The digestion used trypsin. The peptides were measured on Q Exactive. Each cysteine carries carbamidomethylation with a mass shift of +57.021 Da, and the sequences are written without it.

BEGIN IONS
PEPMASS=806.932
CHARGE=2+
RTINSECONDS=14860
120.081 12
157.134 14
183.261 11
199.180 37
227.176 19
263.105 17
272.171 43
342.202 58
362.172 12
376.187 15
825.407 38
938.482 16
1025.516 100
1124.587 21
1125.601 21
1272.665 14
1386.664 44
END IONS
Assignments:
272.171	y2
825.407	y6
938.482	y7
1025.516	y8
1124.587	y9
1386.664	y11
227.176	b2
342.202	b3
199.180	a2
362.172	int. DFV
376.187	int. LDF
120.081	imm. F
Likeliest peptide: LLDFVSLFCFVPR
Estimated probability: 0.99
Intensity explained: 84%